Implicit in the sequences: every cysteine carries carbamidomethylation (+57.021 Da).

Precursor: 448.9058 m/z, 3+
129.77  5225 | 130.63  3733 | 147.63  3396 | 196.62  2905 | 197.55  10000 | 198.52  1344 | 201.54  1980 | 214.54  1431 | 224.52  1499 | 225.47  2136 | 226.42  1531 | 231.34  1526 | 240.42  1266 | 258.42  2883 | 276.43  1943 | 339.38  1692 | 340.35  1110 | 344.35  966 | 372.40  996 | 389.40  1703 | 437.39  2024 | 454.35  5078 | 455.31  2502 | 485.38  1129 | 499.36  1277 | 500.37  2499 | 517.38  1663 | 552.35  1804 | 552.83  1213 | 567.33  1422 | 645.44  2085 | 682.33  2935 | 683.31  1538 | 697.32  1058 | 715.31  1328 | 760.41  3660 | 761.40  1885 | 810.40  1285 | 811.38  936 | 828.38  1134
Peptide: QLDDLDKQIEK
Match probability: 0.99
Modifications: none
Theoretical neutral mass: 1343.6933 Da
Backbone bonds with an ion: 7 of 10
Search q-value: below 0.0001
Taxon: Trichodesmium erythraeum
Neutral mass: 1343.696 Da
Residues the ladder does not order: Q1-L2, E10-K11
Fragment annotation:
276.43,y2
389.40,y3
437.39,y7++
454.35,b4-H2O
499.36,y4-H2O
500.37,y4-NH3
517.38,y4
552.35,y9++
567.33,b5-H2O
645.44,y5
682.33,b6-H2O
683.31,b6-H2O M+1
760.41,y6
761.40,y6 M+1
828.38,b7

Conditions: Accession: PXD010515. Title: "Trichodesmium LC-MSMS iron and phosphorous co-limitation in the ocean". Taxonomy: Trichodesmium erythraeum IMS101. Experimental condition: strain: IMS101. The proteins were cleaved with trypsin. The peptides were measured on Orbitrap Fusion. Fragments were measured at unit resolution, so match them within 0.5 m/z.